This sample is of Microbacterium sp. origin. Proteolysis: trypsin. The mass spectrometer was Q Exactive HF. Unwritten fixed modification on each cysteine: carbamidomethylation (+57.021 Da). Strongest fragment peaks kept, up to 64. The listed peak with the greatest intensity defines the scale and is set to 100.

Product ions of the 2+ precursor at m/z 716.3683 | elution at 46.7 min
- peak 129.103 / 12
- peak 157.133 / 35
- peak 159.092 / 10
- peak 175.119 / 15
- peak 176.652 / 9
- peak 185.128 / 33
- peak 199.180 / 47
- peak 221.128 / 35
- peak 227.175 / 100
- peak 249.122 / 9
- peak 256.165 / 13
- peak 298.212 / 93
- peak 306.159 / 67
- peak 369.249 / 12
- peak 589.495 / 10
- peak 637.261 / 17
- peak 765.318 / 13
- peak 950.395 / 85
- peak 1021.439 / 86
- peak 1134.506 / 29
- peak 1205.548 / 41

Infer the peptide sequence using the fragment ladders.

The 2+ precursor ion, m/z 716.3683, has neutral mass 1430.722 Da.

y ladder from the C-terminus, baseline water + proton = 19.018:
y1 175.119: +156.101 = R
y2 306.159: +131.040 = M
y? 637.261: +331.102 = a gap that this step does not resolve
y? 765.318: +128.057 = Q
y? 950.395: +185.077 = maybe A + N, or G + Q; order not shown
y? 1021.439: +71.044 = A
y? 1134.506: +113.067 = L/I
y? 1205.548: +71.042 = A
From the last y ion to the intact peptide (MH+): 226.18 = possibly L/I + L/I

b series (read from the N-terminus; start 1.007, a proton):
b2 227.175: +226.168 = possibly L/I + L/I
b3 298.212: +71.037 = A

Combined: {226.168}ALA{185.077}Q{331.102}MR. These steps give only the mass of each gap. L stands for leucine or isoleucine, which have the same mass.

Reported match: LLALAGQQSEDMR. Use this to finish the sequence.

Gap 226.168 -> LL (226.168)
Gap 185.077 -> GQ (185.080)
Gap 331.102 -> SED (331.102)
Whole peptide: calculated 1430.719 Da, measured 1430.722.

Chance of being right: 99%
Explained peaks:
| m/z | ion |
|---|---|
| 157.13 | internal LA-CO |
| 175.12 | y1 |
| 185.13 | internal LA |
| 199.18 | a2 |
| 227.18 | b2 |
| 256.17 | internal ALA |
| 298.21 | b3 |
| 306.16 | y2 |
| 369.25 | internal LALA |
| 637.26 | y5 |
| 765.32 | y6 |
| 950.40 | y8 |
| 1021.44 | y9 |
| 1134.51 | y10 |
| 1205.55 | y11 |